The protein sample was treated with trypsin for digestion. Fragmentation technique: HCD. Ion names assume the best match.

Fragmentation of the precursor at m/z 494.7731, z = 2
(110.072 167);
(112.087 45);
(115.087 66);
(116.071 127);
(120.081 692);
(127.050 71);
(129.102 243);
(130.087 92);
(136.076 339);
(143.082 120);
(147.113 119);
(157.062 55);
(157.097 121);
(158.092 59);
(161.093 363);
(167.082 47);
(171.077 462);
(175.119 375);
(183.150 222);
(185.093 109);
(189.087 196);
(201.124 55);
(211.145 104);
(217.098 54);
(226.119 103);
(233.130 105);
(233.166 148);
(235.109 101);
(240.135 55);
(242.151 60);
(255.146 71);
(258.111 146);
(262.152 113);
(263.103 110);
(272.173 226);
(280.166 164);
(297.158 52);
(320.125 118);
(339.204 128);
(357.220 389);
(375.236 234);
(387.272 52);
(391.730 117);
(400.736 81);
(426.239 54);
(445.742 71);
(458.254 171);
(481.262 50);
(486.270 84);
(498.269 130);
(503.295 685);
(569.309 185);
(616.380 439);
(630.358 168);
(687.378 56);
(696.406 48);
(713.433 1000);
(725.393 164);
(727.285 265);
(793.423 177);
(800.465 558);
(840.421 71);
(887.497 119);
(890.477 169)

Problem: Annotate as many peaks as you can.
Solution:
175.119 y1
262.152 y2
375.236 y3
503.295 y4
616.380 y5
713.433 y6
357.220 y6 2+
800.465 y7
400.736 y7 2+
887.497 y8
189.087 b2
158.092 y1-NH3
696.406 y6-NH3
391.730 y7-H2O 2+
171.077 b2-H2O
258.111 b3-H2O
161.093 a2
157.097 internal SP-CO
167.082 internal SP-H2O
183.150 internal PL-CO
185.093 internal SP
201.124 internal IS
211.145 internal PL
242.151 internal LQ
339.204 internal PLQ
426.239 internal SPLQ
112.087 immonium R-NH3

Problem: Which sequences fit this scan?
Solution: {"TSSPLQISR": 0.99}

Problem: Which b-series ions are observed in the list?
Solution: b2.

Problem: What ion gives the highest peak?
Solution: Peak m/z 713.433 -> y6: the last 6 residues (PLQISR), charge 1+.

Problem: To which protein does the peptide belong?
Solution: FAD-binding domain-containing protein (CFC21_007413, A0A9R1IRC4), residues 647 to 655 (not unique: other genes encoding it, 2).